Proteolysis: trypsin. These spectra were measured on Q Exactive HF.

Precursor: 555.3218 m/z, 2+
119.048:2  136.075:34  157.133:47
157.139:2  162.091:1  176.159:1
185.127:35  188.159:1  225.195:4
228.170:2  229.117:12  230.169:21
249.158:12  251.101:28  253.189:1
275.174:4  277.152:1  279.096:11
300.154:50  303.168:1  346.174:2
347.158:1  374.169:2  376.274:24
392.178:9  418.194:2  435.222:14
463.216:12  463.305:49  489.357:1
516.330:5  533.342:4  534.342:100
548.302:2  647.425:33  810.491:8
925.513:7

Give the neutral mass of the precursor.
1108.629 Da. Working: subtract the proton mass 1.00728 from the m/z, then multiply by 2.

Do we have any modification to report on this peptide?
Yes. To report: a TMT 6/10/11-plex tag on K8.

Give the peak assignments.
y1 +K[+229.1629] 376.274, y2 +S 463.305, y3 +A 534.342, y4 +I 647.425, y5 +Y 810.491, y6 +D 925.513, b2 +AL 185.127, b3 +D 300.154, b4 +Y 463.216, y3-H2O 516.330, a2 157.133, a4 435.222, internal LD 229.117, internal YI-CO 249.158, internal DY-CO 251.101, internal YI 277.152, internal DY 279.096, internal LDY 392.178, Y immonium 136.075, cleaved tag 230.169

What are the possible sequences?
ALDYIASK[+229.1629]
Match probability: 0.99

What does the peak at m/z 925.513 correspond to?
For m/z 925.513, the assignment is y6: the last 6 residues (DYIASK), charge 1+.